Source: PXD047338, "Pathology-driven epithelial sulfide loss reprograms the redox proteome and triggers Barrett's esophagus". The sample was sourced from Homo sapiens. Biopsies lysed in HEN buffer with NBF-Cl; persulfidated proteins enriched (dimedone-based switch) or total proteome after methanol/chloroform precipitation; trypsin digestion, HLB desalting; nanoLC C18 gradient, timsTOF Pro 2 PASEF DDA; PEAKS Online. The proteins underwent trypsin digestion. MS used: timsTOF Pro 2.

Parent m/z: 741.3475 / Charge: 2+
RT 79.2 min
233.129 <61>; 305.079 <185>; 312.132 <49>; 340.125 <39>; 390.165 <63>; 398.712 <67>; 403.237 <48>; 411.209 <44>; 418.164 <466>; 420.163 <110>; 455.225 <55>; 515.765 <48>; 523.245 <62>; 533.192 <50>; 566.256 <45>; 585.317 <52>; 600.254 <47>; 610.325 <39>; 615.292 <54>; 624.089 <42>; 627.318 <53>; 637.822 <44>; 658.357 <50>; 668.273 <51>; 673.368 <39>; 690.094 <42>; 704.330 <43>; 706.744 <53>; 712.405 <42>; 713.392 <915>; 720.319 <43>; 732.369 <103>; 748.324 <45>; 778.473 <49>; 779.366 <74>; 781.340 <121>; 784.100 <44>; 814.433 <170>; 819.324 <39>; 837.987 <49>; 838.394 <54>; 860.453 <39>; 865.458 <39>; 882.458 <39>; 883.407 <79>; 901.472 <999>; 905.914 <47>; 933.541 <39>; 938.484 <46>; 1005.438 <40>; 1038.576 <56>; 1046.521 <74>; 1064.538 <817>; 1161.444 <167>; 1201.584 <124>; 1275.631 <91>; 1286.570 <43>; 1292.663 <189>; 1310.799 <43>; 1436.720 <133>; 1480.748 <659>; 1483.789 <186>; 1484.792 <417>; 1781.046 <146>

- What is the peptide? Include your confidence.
  [Acetyl]-M[Oxidation]DLYSTPAAALDR, 99%

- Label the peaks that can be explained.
  y9 (901.472); y7 (713.392); y10 (1064.538); b3 (418.164); y12 (1292.663); b2 (305.079); y8 (814.433); y12-NH3 (1275.631); y10-H2O (1046.521); y8-H2O++ (398.712); a3 (390.165); y12-H2O++ (637.822)